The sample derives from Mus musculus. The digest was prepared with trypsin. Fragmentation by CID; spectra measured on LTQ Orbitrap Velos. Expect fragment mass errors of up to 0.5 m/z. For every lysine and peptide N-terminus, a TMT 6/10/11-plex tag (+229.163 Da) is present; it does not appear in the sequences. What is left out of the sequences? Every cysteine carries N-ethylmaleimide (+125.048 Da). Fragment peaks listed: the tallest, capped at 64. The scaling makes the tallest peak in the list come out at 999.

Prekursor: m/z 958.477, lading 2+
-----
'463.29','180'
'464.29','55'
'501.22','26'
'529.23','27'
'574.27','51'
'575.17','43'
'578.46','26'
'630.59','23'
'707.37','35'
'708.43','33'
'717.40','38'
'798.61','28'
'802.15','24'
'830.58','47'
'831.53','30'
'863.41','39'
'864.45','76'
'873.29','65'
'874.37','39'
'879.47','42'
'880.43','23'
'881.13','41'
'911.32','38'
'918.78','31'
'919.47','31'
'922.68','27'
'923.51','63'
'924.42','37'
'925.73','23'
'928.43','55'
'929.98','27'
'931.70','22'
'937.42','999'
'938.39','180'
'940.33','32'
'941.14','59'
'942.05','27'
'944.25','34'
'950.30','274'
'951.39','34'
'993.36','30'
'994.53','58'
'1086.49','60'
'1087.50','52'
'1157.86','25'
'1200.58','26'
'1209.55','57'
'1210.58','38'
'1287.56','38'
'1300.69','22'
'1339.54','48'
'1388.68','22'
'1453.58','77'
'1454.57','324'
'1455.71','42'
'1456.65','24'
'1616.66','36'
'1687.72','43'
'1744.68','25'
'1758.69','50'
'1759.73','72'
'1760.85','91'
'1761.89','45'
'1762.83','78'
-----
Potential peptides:
1. ACTSLYSEEDSK (confidence 99%)
Modified residues: only the fixed ones | Theoretical neutral mass: 1914.9287 Da | Explained intensity: 25% | Bond coverage: 7 of 11 | Protein match: Acetyl-CoA carboxylase 2 (Acacb, E9Q4Z2) | Organism: Mus musculus | Order taken from the database: A1-C2, T3-S4, S7-E8, S11-K12
Labelled peaks: 463.29 -> y2, 464.29 -> y2 isotope, 501.22 -> a2, 529.23 -> b2, 578.46 -> y3, 707.37 -> y4, 717.40 -> b4, 923.51 -> y6, 924.42 -> y6 isotope, 950.30 -> prec-NH3^2+, 993.36 -> b6, 1086.49 -> y7, 1087.50 -> y7 isotope, 1209.55 -> b8, 1210.58 -> b8 isotope, 1453.58 -> b10